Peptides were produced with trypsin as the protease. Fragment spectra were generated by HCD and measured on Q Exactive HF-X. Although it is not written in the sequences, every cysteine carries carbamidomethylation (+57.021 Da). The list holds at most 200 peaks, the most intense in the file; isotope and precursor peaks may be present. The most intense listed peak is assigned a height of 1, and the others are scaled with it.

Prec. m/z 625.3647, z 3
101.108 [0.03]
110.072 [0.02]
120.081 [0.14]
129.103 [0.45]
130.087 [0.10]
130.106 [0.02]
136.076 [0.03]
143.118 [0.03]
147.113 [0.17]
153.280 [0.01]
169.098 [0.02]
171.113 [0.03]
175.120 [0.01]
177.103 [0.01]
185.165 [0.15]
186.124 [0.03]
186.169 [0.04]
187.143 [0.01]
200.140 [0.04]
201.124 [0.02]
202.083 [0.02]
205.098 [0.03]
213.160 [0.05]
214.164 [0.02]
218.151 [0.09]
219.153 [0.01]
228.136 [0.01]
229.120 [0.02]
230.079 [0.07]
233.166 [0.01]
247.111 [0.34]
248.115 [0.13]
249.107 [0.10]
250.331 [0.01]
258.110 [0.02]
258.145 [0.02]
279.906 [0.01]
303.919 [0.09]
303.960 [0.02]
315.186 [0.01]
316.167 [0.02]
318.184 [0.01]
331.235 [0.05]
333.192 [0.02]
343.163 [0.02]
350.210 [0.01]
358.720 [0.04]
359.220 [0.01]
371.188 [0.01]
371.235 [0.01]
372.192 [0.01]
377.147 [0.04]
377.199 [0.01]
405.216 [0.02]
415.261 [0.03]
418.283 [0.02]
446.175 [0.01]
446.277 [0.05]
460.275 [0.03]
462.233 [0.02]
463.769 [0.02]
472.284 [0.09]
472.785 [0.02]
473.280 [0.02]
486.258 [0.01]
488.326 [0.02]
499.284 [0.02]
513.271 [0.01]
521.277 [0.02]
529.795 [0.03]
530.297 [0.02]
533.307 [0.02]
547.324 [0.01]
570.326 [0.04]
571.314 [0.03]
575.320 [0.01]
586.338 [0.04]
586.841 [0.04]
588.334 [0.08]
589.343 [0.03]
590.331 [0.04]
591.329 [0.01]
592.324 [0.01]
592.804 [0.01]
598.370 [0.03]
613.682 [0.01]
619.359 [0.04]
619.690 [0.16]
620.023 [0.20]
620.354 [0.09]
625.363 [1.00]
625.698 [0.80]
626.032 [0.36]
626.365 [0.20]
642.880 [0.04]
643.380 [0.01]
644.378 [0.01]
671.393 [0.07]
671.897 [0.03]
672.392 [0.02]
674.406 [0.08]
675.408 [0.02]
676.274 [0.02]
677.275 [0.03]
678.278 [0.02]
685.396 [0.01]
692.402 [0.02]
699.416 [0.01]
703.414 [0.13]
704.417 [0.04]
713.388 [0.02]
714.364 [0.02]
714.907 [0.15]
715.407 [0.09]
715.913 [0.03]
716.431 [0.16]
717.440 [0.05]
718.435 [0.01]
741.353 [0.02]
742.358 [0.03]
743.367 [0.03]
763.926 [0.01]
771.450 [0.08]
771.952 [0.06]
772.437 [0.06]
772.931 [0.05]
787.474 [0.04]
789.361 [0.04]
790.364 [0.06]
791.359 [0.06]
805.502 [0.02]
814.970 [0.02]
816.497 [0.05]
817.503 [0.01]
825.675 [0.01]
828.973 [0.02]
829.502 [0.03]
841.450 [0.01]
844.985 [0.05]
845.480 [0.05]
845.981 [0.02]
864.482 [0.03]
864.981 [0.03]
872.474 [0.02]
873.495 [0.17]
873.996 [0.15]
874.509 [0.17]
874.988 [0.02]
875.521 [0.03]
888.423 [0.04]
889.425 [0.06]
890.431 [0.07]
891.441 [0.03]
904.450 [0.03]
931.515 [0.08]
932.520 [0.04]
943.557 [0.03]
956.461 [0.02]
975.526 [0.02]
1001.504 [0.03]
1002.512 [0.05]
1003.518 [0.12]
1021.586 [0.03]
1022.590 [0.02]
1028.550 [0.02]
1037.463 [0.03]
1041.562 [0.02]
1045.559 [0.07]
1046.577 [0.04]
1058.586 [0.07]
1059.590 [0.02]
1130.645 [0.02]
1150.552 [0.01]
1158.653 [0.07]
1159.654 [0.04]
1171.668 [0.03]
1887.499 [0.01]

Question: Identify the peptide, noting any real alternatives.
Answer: KGFLSGLLDNIKQELAK (0.99)

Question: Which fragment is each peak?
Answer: 101.108 a1, 120.081 imm F, 129.103 y1-18, 130.087 y1-17, 130.106 y1-18 isotope, 143.118 internal GL-28, 147.113 y1, 169.098 b2-17, 171.113 internal GL, 177.103 internal GF-28, 186.124 b2, 200.140 y2-18, 201.124 y2-17, 202.083 internal DN-28, 205.098 internal GF, 218.151 y2, 219.153 y2 isotope, 228.136 internal NI, 229.120 internal LD, 230.079 internal DN, 258.110 internal QE, 258.145 internal LSG, 315.186 b3-18, 316.167 b3-17, 318.184 internal GFL, 331.235 y3, 333.192 b3, 343.163 internal LDN, 350.210 y6-17^2+, 358.720 y6^2+, 359.220 y6^2+ isotope, 405.216 internal GFLS, 415.261 y7^2+, 418.283 a4, 446.277 b4, 460.275 y4, 463.769 y8-17^2+, 472.284 y8^2+, 472.785 y8^2+ isotope, 499.284 internal IKQE, 521.277 y9-17^2+, 529.795 y9^2+, 530.297 y9^2+ isotope, 533.307 b5, 570.326 y5-18, 571.314 y5-17, 586.338 y10^2+, 586.841 y10^2+ isotope, 588.334 y5, 590.331 b6, 591.329 b6 isotope, 619.359 precursor-18^3+, 619.690 precursor-17^3+, 620.023 precursor-17^3+ isotope, 620.354 precursor-17^3+ 2nd isotope, 625.363 precursor^3+, 625.698 precursor^3+ isotope, 626.032 precursor^3+ 2nd isotope, 626.365 precursor^3+ 3rd isotope, 642.880 y11^2+, 643.380 y11^2+ isotope, 671.393 y12^2+, 671.897 y12^2+ isotope, 672.392 y12^2+ 2nd isotope, 685.396 b7-18, 703.414 b7, 704.417 b7 isotope, 714.907 y13^2+, 715.407 y13^2+ isotope, 715.913 y13^2+ 2nd isotope, 716.431 y6, 717.440 y6 isotope, 771.450 y14^2+, 771.952 y14^2+ isotope, 772.437 b14^2+, 816.497 b8, 817.503 b8 isotope, 828.973 b15^2+, 844.985 y15^2+, 845.480 y15^2+ isotope, 845.981 y15^2+ 2nd isotope, 864.482 b16^2+, 864.981 b16^2+ isotope, 873.495 y16^2+, 873.996 y16^2+ isotope, 931.515 b9, 932.520 b9 isotope, 943.557 y8, 1028.550 b10-17, 1041.562 y9-17, 1045.559 b10, 1058.586 y9, 1059.590 y9 isotope, 1158.653 b11, 1159.654 b11 isotope, 1171.668 y10

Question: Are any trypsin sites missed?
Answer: No cut occurred after K1 and K12, so the count is 2.

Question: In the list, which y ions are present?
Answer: y1, y2, y3, y4, y5, y6, y7, y8, y9, y10, y11, y12, y13, y14, y15 and y16.

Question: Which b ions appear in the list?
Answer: b2, b3, b4, b5, b6, b7, b8, b9, b10, b11, b14, b15 and b16.